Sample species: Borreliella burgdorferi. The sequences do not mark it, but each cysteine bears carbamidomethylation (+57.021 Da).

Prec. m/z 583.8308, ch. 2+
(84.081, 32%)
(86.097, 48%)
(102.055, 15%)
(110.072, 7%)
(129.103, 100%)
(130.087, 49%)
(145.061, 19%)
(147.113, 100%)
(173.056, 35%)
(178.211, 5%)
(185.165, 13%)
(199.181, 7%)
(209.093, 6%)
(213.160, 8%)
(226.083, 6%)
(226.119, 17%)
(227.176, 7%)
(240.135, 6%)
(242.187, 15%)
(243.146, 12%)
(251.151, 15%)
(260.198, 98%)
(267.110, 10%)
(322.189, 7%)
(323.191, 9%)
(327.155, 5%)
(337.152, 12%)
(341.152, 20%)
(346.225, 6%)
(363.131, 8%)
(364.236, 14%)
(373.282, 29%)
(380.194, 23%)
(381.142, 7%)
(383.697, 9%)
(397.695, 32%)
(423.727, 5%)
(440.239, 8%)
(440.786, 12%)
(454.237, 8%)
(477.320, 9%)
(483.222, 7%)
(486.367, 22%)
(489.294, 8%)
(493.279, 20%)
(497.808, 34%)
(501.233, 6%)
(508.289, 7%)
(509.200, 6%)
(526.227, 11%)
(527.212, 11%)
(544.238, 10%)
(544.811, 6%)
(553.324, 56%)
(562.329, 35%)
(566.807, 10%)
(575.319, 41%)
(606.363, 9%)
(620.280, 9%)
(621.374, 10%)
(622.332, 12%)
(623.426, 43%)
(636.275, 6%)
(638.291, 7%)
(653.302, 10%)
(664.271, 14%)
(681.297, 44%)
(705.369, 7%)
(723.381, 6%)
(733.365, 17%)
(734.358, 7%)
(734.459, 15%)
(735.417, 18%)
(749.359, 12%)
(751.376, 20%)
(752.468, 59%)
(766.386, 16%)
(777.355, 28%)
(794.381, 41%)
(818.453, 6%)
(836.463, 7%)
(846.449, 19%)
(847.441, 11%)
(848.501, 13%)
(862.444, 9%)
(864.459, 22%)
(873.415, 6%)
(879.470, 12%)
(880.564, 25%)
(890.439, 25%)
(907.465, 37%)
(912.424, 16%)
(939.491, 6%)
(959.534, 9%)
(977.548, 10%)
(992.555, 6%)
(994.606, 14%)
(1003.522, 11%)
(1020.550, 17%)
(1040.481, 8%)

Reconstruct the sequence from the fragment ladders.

Precursor m/z 583.8308 at 2+ works out to 1165.647 Da neutral mass.

The y ladder begins at 19.018 (water plus a proton) and is read from the C-terminus:
y1 147.113: +128.095 = K
y2 260.198: +113.085 = L/I
y3 373.282: +113.084 = L/I
y4 486.367: +113.085 = L/I
y5 623.426: +137.059 = H
y6 752.468: +129.042 = E
y7 880.564: +128.096 = K
Last y ion to whole peptide (MH+): 286.09 = a stretch that the mass alone does not identify

b ladder as read from the N-terminus, with a proton (1.007) as the base:
b ion 544.238: +543.231 = a stretch that the mass alone does not identify
b ion 681.297: +137.059 = H
b ion 794.381: +113.084 = L/I
b ion 907.465: +113.084 = L/I
b ion 1020.550: +113.085 = L/I
From: last b ion; to: whole peptide (MH+ - H2O); difference: 128.09 = K

Combined: (286.09 Da)KEHLLLK. These steps give only the mass of each gap. Each L may be isoleucine.

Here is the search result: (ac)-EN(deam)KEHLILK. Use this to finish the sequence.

286.09: (ac)-EN(deam), 286.080 by calculation
Calculated mass 1165.634 Da; observed 1165.647 Da.

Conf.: highly likely
Matched peaks: Imm-K-NH3 84.081; Imm-L/I 86.097; Imm-E 102.055; Imm-H 110.072; y1-H2O 129.103; y1-NH3 130.087; y1 147.113; int(LI-CO) 199.181; int(LI) 227.176; y2-H2O 242.187; int(HL) 251.151; y2 260.198; int(EH) 267.110; b5(2+) 341.152; int(HLI) 364.236; y3 373.282; int(EHL) 380.194; b6(2+) 397.695; y7(2+) 440.786; b7(2+) 454.237; int(HLIL) 477.320; y4 486.367; y8-H2O(2+) 489.294; int(EHLI) 493.279; int(KEHL) 508.289; b4-H2O 526.227; b4-NH3 527.212; b4 544.238; prec-NH3(2+) 575.319; y5 623.426; a5 653.302; b5-NH3 664.271; b5 681.297; y6-H2O 734.459; y6 752.468; a6 766.386; b6-NH3 777.355; b6 794.381; a7 879.470; y7 880.564; b7-NH3 890.439; b7 907.465; a8 992.555; b8-NH3 1003.522; b8 1020.550